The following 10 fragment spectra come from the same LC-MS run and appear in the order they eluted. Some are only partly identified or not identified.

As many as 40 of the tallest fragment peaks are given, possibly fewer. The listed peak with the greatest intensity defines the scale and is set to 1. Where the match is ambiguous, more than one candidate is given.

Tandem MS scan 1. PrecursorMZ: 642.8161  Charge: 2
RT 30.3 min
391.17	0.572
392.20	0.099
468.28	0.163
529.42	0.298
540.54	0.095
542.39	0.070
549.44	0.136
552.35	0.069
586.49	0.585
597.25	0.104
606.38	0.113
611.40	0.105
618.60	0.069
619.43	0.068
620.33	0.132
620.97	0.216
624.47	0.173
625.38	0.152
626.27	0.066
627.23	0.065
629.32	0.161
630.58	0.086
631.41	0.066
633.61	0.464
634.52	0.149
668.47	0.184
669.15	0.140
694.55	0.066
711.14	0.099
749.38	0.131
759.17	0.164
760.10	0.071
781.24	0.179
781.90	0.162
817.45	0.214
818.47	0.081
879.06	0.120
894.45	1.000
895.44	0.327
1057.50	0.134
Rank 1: SVTCTYSPALNK isolated at M+1
Confidence: 20%
Next best: NLYPSSSPYTR (confidence 10%); none of these (confidence 70%)
More than one peptide fits the precursor and some of the fragments.
Neutral mass: 1283.618 Da (M+1 peak)
Peak labels (best match):
391.17	0.572 [b4]
392.20	0.099 [b4 M+1]
468.28	0.163 [?]
529.42	0.298 [?]
540.54	0.095 [?]
542.39	0.070 [y5]
549.44	0.136 [y10 2+]
552.35	0.069 [?]
586.49	0.585 [?]
597.25	0.104 [?]
606.38	0.113 [?]
611.40	0.105 [y6-H2O]
618.60	0.069 [?]
619.43	0.068 [?]
620.33	0.132 [?]
620.97	0.216 [?]
624.47	0.173 [?]
625.38	0.152 [?]
626.27	0.066 [?]
627.23	0.065 [?]
629.32	0.161 [y6]
630.58	0.086 [?]
631.41	0.066 [?]
633.61	0.464 [precursor-H2O 2+]
634.52	0.149 [?]
668.47	0.184 [?]
669.15	0.140 [?]
694.55	0.066 [?]
711.14	0.099 [?]
749.38	0.131 [?]
759.17	0.164 [?]
760.10	0.071 [?]
781.24	0.179 [?]
781.90	0.162 [?]
817.45	0.214 [?]
818.47	0.081 [?]
879.06	0.120 [?]
894.45	1.000 [?]
895.44	0.327 [?]
1057.50	0.134 [?]

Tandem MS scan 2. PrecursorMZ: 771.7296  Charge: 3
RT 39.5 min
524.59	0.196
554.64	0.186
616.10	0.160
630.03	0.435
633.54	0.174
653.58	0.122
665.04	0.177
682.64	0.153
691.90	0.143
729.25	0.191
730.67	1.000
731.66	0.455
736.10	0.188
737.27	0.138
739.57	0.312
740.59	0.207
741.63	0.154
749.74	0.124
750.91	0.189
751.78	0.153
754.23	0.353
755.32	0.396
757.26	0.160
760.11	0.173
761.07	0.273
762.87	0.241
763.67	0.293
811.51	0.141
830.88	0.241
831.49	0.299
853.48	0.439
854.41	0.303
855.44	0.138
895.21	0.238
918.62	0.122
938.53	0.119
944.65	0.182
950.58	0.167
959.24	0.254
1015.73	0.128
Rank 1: not identified
Neutral mass: 2312.167 Da

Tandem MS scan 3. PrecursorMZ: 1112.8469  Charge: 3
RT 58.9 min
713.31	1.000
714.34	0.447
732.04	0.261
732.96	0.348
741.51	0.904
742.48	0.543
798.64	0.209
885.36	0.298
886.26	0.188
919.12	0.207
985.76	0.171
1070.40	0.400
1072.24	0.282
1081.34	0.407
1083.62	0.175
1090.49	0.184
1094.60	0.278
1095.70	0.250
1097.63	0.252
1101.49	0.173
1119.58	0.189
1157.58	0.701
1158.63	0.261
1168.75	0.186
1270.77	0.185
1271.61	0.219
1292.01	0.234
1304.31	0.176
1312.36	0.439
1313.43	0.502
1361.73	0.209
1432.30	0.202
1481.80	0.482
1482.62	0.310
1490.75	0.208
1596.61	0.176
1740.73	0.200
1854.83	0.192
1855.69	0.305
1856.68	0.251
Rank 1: LNVFKNDQDTWDYTNPNLSGQGDPGSNPNK isolated at M+1
Confidence: 55%
Next best: LNVFKNDQDTWDYTN(+0.98)PNLSGQGDPGSNPNK (confidence 20%); LNVFKNDQDTWDYTNPN(+0.98)LSGQGDPGSNPNK (confidence 5%); none of these (confidence 20%)
Protein: Heterogeneous nuclear ribonucleoprotein L (HNRNPL, P14866); Protein's organism: Homo sapiens; Neutral mass: 3335.519 Da (M+1 peak)
Peak labels (best match):
713.31	1.000 [y7]
714.34	0.447 [y7 M+1]
732.04	0.261 [?]
732.96	0.348 [?]
741.51	0.904 [y15 2+]
742.48	0.543 [?]
798.64	0.209 [y16 2+]
885.36	0.298 [y9]
886.26	0.188 [y9 M+1]
919.12	0.207 [b15-H2O 2+]
985.76	0.171 [?]
1070.40	0.400 [y11]
1072.24	0.282 [y20-H2O 2+]
1081.34	0.407 [y20 2+]
1083.62	0.175 [?]
1090.49	0.184 [b18 2+]
1094.60	0.278 [?]
1095.70	0.250 [?]
1097.63	0.252 [?]
1101.49	0.173 [?]
1119.58	0.189 [?]
1157.58	0.701 [y12]
1158.63	0.261 [y12 M+1]
1168.75	0.186 [?]
1270.77	0.185 [y13]
1271.61	0.219 [?]
1292.01	0.234 [?]
1304.31	0.176 [?]
1312.36	0.439 [b23 2+]
1313.43	0.502 [?]
1361.73	0.209 [b11]
1432.30	0.202 [?]
1481.80	0.482 [y15]
1482.62	0.310 [y15 M+1]
1490.75	0.208 [?]
1596.61	0.176 [?]
1740.73	0.200 [b14]
1854.83	0.192 [b15]
1855.69	0.305 [?]
1856.68	0.251 [?]

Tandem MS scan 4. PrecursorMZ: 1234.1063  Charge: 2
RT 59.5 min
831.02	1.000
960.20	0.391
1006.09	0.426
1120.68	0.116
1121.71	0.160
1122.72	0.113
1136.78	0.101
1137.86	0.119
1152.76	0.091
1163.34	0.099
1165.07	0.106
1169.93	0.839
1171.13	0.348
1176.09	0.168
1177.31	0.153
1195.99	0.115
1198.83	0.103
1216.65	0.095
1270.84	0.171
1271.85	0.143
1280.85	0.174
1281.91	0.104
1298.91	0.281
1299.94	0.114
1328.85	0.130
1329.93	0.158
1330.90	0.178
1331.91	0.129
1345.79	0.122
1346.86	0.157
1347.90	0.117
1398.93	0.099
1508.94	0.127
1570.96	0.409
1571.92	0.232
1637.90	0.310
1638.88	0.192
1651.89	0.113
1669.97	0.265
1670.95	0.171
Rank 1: DGAVN(+0.98)GPSVVGDQTPIEPQTSIER
Confidence: 65%
Next best: none of these (confidence 35%)
Neutral mass: 2466.198 Da
Peak labels:
831.02	1.000 [?]
960.20	0.391 [?]
1006.09	0.426 [?]
1120.68	0.116 [?]
1121.71	0.160 [?]
1122.72	0.113 [?]
1136.78	0.101 [?]
1137.86	0.119 [?]
1152.76	0.091 [y10-NH3]
1163.34	0.099 [?]
1165.07	0.106 [?]
1169.93	0.839 [y10]
1171.13	0.348 [?]
1176.09	0.168 [?]
1177.31	0.153 [?]
1195.99	0.115 [?]
1198.83	0.103 [?]
1216.65	0.095 [?]
1270.84	0.171 [y11]
1271.85	0.143 [y11 M+1]
1280.85	0.174 [?]
1281.91	0.104 [?]
1298.91	0.281 [?]
1299.94	0.114 [?]
1328.85	0.130 [?]
1329.93	0.158 [?]
1330.90	0.178 [?]
1331.91	0.129 [?]
1345.79	0.122 [?]
1346.86	0.157 [?]
1347.90	0.117 [?]
1398.93	0.099 [y12]
1508.94	0.127 [b16]
1570.96	0.409 [y14]
1571.92	0.232 [y14 M+1]
1637.90	0.310 [b17]
1638.88	0.192 [b17 M+1]
1651.89	0.113 [?]
1669.97	0.265 [y15]
1670.95	0.171 [y15 M+1]

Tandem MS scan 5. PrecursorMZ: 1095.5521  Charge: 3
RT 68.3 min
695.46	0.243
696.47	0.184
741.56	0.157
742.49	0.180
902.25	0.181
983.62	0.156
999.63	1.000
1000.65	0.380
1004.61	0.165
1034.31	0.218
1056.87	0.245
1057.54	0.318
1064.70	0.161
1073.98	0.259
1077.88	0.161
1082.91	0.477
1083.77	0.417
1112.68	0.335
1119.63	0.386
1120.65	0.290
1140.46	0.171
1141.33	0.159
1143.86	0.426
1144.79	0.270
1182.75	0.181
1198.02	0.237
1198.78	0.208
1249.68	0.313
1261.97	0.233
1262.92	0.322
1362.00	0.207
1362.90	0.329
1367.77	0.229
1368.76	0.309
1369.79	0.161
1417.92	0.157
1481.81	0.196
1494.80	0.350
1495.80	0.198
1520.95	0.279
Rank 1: THLGHLLNPGDLVLGFDLANCNLNDEHVNK isolated at M+2
Confidence: 60%
Next best: THLGHLLN[+0.9840]PGDLVLGFDLANCNLNDEHVNK isolated at M+1 (confidence 5%); none of these (confidence 35%)
Deamidation and a 13C precursor both add about 1 Da.
Neutral mass: 3283.634 Da (M+2 peak)
Peak labels (best match):
695.46	0.243 [?]
696.47	0.184 [?]
741.56	0.157 [?]
742.49	0.180 [y13 2+ or y20-H2O 3+]
902.25	0.181 [y16 2+]
983.62	0.156 [b9]
999.63	1.000 [?]
1000.65	0.380 [?]
1004.61	0.165 [?]
1034.31	0.218 [?]
1056.87	0.245 [?]
1057.54	0.318 [?]
1064.70	0.161 [y19 2+]
1073.98	0.259 [?]
1077.88	0.161 [?]
1082.91	0.477 [?]
1083.77	0.417 [?]
1112.68	0.335 [?]
1119.63	0.386 [?]
1120.65	0.290 [?]
1140.46	0.171 [?]
1141.33	0.159 [?]
1143.86	0.426 [?]
1144.79	0.270 [?]
1182.75	0.181 [?]
1198.02	0.237 [?]
1198.78	0.208 [?]
1249.68	0.313 [?]
1261.97	0.233 [?]
1262.92	0.322 [b24-H2O 2+]
1362.00	0.207 [?]
1362.90	0.329 [?]
1367.77	0.229 [b13]
1368.76	0.309 [?]
1369.79	0.161 [?]
1417.92	0.157 [?]
1481.81	0.196 [?]
1494.80	0.350 [?]
1495.80	0.198 [?]
1520.95	0.279 [?]

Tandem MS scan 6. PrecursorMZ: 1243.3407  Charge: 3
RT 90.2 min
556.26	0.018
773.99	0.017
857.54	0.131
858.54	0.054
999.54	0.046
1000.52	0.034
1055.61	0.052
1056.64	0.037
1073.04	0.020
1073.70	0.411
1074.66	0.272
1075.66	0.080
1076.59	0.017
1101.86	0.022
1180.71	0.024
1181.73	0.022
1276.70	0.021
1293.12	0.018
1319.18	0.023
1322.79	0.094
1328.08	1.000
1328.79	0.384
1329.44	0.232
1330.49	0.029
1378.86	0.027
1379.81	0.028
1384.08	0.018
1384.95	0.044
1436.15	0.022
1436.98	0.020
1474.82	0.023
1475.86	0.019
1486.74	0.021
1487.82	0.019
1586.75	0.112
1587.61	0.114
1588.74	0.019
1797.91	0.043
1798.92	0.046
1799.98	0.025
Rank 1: ASPATQPPPLLPPSATGPDATVGGPAPTPLLPPSATASVK isolated at M+1
Confidence: 55%
Next best: none of these (confidence 45%)
Neutral mass: 3727.000 Da (M+1 peak)
Peak labels:
556.26	0.018 [b6]
773.99	0.017 [?]
857.54	0.131 [y9]
858.54	0.054 [y9 M+1]
999.54	0.046 [?]
1000.52	0.034 [?]
1055.61	0.052 [b11-H2O]
1056.64	0.037 [?]
1073.04	0.020 [y23 2+]
1073.70	0.411 [b11]
1074.66	0.272 [b11 M+1]
1075.66	0.080 [?]
1076.59	0.017 [?]
1101.86	0.022 [?]
1180.71	0.024 [y12]
1181.73	0.022 [y12 M+1]
1276.70	0.021 [?]
1293.12	0.018 [?]
1319.18	0.023 [?]
1322.79	0.094 [b29 2+]
1328.08	1.000 [y29 2+]
1328.79	0.384 [?]
1329.44	0.232 [?]
1330.49	0.029 [?]
1378.86	0.027 [y14]
1379.81	0.028 [?]
1384.08	0.018 [?]
1384.95	0.044 [?]
1436.15	0.022 [b31 2+]
1436.98	0.020 [?]
1474.82	0.023 [?]
1475.86	0.019 [?]
1486.74	0.021 [?]
1487.82	0.019 [?]
1586.75	0.112 [y34 2+]
1587.61	0.114 [?]
1588.74	0.019 [?]
1797.91	0.043 [?]
1798.92	0.046 [?]
1799.98	0.025 [?]

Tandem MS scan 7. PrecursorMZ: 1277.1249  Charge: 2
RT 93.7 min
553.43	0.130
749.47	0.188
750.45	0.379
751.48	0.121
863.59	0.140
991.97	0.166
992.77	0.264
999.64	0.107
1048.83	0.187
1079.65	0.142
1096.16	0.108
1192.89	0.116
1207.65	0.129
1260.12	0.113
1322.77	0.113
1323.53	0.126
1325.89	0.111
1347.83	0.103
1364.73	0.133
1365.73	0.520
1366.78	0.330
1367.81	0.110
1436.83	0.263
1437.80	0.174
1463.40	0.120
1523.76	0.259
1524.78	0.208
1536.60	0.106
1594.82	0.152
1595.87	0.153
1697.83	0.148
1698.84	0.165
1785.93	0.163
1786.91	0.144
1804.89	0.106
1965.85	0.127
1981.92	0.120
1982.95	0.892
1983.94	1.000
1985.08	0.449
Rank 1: VASISLPTSCASAGTQCLISGWGN[+0.9840]TK
Confidence: 85%
Next best: none of these (confidence 15%)
Protein: Serine protease 1 (PRSS1, P00760); Protein's organism: Bos taurus; Neutral mass: 2552.235 Da
Peak labels:
553.43	0.130 [b6-H2O]
749.47	0.188 [?]
750.45	0.379 [y7]
751.48	0.121 [?]
863.59	0.140 [y8]
991.97	0.166 [y20 2+]
992.77	0.264 [?]
999.64	0.107 [?]
1048.83	0.187 [y21 2+]
1079.65	0.142 [y10]
1096.16	0.108 [?]
1192.89	0.116 [?]
1207.65	0.129 [y11]
1260.12	0.113 [?]
1322.77	0.113 [?]
1323.53	0.126 [?]
1325.89	0.111 [?]
1347.83	0.103 [?]
1364.73	0.133 [?]
1365.73	0.520 [y13]
1366.78	0.330 [y13 M+1]
1367.81	0.110 [?]
1436.83	0.263 [y14]
1437.80	0.174 [y14 M+1]
1463.40	0.120 [?]
1523.76	0.259 [y15]
1524.78	0.208 [y15 M+1]
1536.60	0.106 [?]
1594.82	0.152 [y16]
1595.87	0.153 [y16 M+1]
1697.83	0.148 [y17]
1698.84	0.165 [y17 M+1]
1785.93	0.163 [b19-H2O]
1786.91	0.144 [?]
1804.89	0.106 [?]
1965.85	0.127 [y20-NH3]
1981.92	0.120 [?]
1982.95	0.892 [y20]
1983.94	1.000 [y20 M+1]
1985.08	0.449 [?]

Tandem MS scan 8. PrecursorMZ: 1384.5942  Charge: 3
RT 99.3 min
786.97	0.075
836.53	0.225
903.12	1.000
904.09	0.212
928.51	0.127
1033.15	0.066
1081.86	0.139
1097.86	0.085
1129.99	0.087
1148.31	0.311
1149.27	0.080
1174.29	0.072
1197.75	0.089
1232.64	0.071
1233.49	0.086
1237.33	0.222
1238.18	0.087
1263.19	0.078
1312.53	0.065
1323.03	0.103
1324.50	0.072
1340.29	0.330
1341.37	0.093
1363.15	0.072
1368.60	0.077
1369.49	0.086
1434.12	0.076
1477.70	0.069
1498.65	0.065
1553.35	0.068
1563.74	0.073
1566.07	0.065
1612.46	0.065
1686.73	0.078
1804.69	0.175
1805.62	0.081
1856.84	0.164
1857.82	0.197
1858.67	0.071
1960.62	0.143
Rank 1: LGLGIDEDDPTADDTSAAVTEEMPPLEGDDDTSRMEEVD isolated at M+1
Confidence: 35%
Next best: none of these (confidence 65%)
Neutral mass: 4150.761 Da (M+1 peak)
Peak labels:
786.97	0.075 [?]
836.53	0.225 [?]
903.12	1.000 [y16 2+]
904.09	0.212 [?]
928.51	0.127 [b9]
1033.15	0.066 [y18 2+]
1081.86	0.139 [?]
1097.86	0.085 [y19 2+]
1129.99	0.087 [?]
1148.31	0.311 [y20 2+]
1149.27	0.080 [?]
1174.29	0.072 [b23 2+]
1197.75	0.089 [y21 2+ or b12]
1232.64	0.071 [?]
1233.49	0.086 [y22 2+]
1237.33	0.222 [?]
1238.18	0.087 [?]
1263.19	0.078 [?]
1312.53	0.065 [?]
1323.03	0.103 [?]
1324.50	0.072 [?]
1340.29	0.330 [?]
1341.37	0.093 [?]
1363.15	0.072 [?]
1368.60	0.077 [y12]
1369.49	0.086 [?]
1434.12	0.076 [?]
1477.70	0.069 [y27 2+]
1498.65	0.065 [?]
1553.35	0.068 [?]
1563.74	0.073 [y29 2+]
1566.07	0.065 [?]
1612.46	0.065 [y30 2+]
1686.73	0.078 [b17]
1804.69	0.175 [y16]
1805.62	0.081 [y16 M+1]
1856.84	0.164 [b19]
1857.82	0.197 [b19 M+1]
1858.67	0.071 [?]
1960.62	0.143 [?]

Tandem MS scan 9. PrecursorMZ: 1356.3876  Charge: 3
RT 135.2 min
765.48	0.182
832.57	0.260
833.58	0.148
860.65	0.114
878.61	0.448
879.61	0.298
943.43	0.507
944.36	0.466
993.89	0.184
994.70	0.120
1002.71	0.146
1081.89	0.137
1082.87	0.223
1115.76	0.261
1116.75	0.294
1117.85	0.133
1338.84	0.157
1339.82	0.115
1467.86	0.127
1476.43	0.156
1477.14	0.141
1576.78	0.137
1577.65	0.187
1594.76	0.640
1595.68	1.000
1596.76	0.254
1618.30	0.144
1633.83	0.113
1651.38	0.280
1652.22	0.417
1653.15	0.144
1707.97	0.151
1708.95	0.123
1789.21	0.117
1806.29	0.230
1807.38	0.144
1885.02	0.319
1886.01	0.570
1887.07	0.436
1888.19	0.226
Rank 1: EAPSAPVILPSAEQTTLEASSTPADMQN(+0.98)ILAVLLSQLMK isolated at M+1
Confidence: 70%
Next best: EAPSAPVILPSAEQTTLEASSTPADMQ(+0.98)NILAVLLSQLMK isolated at M+1 (confidence 20%)
Protein: Cyclin-dependent kinase 12 (CDK12, Q9NYV4); Protein's organism: Homo sapiens; Neutral mass: 4066.141 Da (M+1 peak)
Peak labels (best match):
765.48	0.182 [b8]
832.57	0.260 [y7]
833.58	0.148 [y7 M+1]
860.65	0.114 [?]
878.61	0.448 [b9]
879.61	0.298 [b9 M+1]
943.43	0.507 [y17 2+]
944.36	0.466 [?]
993.89	0.184 [?]
994.70	0.120 [?]
1002.71	0.146 [y9]
1081.89	0.137 [?]
1082.87	0.223 [?]
1115.76	0.261 [y10]
1116.75	0.294 [y21 2+]
1117.85	0.133 [?]
1338.84	0.157 [y25 2+]
1339.82	0.115 [?]
1467.86	0.127 [?]
1476.43	0.156 [b29 2+]
1477.14	0.141 [?]
1576.78	0.137 [?]
1577.65	0.187 [?]
1594.76	0.640 [y30 2+]
1595.68	1.000 [?]
1596.76	0.254 [?]
1618.30	0.144 [b32 2+]
1633.83	0.113 [?]
1651.38	0.280 [y31 2+]
1652.22	0.417 [?]
1653.15	0.144 [?]
1707.97	0.151 [y32 2+]
1708.95	0.123 [?]
1789.21	0.117 [y16]
1806.29	0.230 [y34 2+]
1807.38	0.144 [?]
1885.02	0.319 [y36 2+]
1886.01	0.570 [y17]
1887.07	0.436 [y17 M+1]
1888.19	0.226 [?]

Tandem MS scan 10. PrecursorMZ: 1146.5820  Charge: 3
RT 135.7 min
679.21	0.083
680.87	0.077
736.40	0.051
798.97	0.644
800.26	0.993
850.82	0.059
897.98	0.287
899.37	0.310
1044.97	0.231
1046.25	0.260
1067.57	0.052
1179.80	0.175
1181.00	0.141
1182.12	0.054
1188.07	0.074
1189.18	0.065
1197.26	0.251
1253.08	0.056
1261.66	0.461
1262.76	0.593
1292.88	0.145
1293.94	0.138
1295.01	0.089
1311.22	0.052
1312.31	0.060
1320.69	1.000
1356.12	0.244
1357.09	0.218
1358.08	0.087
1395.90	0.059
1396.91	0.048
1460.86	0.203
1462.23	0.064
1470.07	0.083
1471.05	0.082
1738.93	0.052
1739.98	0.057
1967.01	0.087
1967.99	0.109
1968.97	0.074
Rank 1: LMTPEMFSEILCDDLDLN[+0.9840]PLTFVPAIASAIR isolated at M+1
Confidence: 75%
Next best: LMTPEMFSEILCDDLDLNPLTFVPAIASAIR isolated at M+2 (confidence 15%)
Deamidation and a 13C precursor both add about 1 Da.
Protein: SWI/SNF-related matrix-associated actin-dependent regulator of chromatin subfamily B member 1 (SMARCB1, Q12824); Protein's organism: Homo sapiens; Neutral mass: 3436.724 Da (M+1 peak)
Peak labels (best match):
679.21	0.083 [?]
680.87	0.077 [?]
736.40	0.051 [y14 2+]
798.97	0.644 [y8]
800.26	0.993 [?]
850.82	0.059 [?]
897.98	0.287 [y9 or y17-H2O 2+]
899.37	0.310 [?]
1044.97	0.231 [y10]
1046.25	0.260 [?]
1067.57	0.052 [?]
1179.80	0.175 [b10]
1181.00	0.141 [b10 M+1]
1182.12	0.054 [?]
1188.07	0.074 [?]
1189.18	0.065 [?]
1197.26	0.251 [b21 2+]
1253.08	0.056 [?]
1261.66	0.461 [b22-H2O 2+]
1262.76	0.593 [?]
1292.88	0.145 [b11]
1293.94	0.138 [b11 M+1]
1295.01	0.089 [?]
1311.22	0.052 [?]
1312.31	0.060 [?]
1320.69	1.000 [?]
1356.12	0.244 [y13]
1357.09	0.218 [y13 M+1]
1358.08	0.087 [?]
1395.90	0.059 [b12]
1396.91	0.048 [b12 M+1]
1460.86	0.203 [b26 2+]
1462.23	0.064 [?]
1470.07	0.083 [?]
1471.05	0.082 [?]
1738.93	0.052 [b15]
1739.98	0.057 [b15 M+1]
1967.01	0.087 [b17]
1967.99	0.109 [b17 M+1]
1968.97	0.074 [?]

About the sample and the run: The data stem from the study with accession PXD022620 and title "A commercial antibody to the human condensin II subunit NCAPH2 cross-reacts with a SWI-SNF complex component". Sample origin: Homo sapiens. The study tests whether a commercial polyclonal anti-NCAPH2 antibody (B276) used to probe the condensin II interactome also pulls down SWI/SNF chromatin remodelling complex components. Immunoprecipitations from human HEK-293T nuclear lysates (crosslinked or not) with B276 were analysed by LC-MS/MS and scored against controls for enrichment. Experimental condition: extract: on-bead tryptic digest of immunoprecipitate; method: Orbitrap Fusion Lumos, 50 cm C18 column. Cleavage enzyme: trypsin. Precursors were fragmented using CID. MS2 resolution: low (0.5 m/z tolerance).